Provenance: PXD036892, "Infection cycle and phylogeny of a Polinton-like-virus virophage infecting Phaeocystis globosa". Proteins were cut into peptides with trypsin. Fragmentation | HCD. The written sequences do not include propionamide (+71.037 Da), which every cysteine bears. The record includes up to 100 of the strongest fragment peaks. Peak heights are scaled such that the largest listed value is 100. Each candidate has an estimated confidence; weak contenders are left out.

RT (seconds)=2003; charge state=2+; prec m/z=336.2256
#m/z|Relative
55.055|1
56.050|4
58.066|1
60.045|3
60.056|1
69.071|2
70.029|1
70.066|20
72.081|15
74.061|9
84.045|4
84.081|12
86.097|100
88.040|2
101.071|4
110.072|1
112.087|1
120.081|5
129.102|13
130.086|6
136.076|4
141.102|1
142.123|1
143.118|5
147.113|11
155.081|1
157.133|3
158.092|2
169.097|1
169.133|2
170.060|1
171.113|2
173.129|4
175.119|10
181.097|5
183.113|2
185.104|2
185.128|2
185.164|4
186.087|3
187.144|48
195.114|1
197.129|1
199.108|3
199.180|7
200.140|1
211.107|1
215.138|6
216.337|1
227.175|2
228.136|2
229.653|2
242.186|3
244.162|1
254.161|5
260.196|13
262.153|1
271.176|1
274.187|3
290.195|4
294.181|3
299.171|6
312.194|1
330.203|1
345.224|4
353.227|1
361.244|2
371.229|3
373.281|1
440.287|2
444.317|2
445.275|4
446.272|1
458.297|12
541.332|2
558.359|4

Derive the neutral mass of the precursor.
670.437 Da; that is (m/z − 1.00728) times 2.

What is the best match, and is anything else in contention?
AGVAILK
Conf.: probable, 90%
Other contenders: -

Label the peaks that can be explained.
147.113 (y1), 260.196 (y2), 373.281 (y3), 444.317 (y4), 228.136 (b3), 299.171 (b4), 129.102 (y1-H2O), 130.086 (y1-NH3), 242.186 (y2-H2O), 101.071 (a2), 200.140 (a3), 271.176 (a4), 72.081 (Imm-V), 84.081 (Imm-K-NH3), 86.097 (Imm-L/I)

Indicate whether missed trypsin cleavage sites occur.
There are none.

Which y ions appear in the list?
y1, y2, y3 and y4.